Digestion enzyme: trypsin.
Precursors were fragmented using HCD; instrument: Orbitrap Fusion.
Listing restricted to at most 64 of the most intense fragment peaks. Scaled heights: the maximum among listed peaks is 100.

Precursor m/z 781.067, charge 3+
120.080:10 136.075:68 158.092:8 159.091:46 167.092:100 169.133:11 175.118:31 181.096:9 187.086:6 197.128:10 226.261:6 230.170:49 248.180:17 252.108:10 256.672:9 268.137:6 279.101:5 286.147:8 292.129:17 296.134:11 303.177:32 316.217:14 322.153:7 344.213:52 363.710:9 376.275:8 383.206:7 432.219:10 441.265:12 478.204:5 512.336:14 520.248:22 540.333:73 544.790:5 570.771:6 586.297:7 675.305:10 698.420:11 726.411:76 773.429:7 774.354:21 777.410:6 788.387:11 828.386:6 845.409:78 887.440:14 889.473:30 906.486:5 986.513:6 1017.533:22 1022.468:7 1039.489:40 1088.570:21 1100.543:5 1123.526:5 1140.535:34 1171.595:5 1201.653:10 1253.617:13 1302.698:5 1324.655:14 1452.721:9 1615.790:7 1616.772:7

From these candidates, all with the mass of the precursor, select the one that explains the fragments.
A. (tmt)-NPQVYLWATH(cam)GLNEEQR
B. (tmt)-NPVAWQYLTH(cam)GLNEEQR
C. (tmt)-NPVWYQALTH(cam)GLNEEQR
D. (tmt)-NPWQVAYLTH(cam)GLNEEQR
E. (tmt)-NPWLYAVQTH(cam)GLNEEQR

(tmt)-NPVWYQALTH(cam)GLNEEQR, labeled C.

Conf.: fairly confident
Ion assignments: y1+ (175.118), y2+ (303.177), y3+ (432.219), y5+ (675.305), y6+ (788.387), y7+ (845.409), y8+ (1039.489), y8++ (520.248), y9+ (1140.535), y9++ (570.771), y10+ (1253.617), y11+ (1324.655), y12+ (1452.721), y13+ (1615.790), b1+ (344.213), b2+ (441.265), b3+ (540.333), b4+ (726.411), b5+ (889.473), b6+ (1017.533), b7+ (1088.570), b8+ (1201.653), b9+ (1302.698), b11++ (777.410), y1-NH3+ (158.092), y2-NH3+ (286.147), y7-NH3+ (828.386), y8-NH3+ (1022.468), a1+ (316.217), a3+ (512.336), a4+ (698.420), internal PV-CO (169.133), internal PV (197.128), internal H(cam)G (252.108), internal YQ (292.129), internal TH(cam) (296.134), internal PVW (383.206), internal WYQ (478.204), imm Y (136.075), imm W (159.091), intact tag (230.170)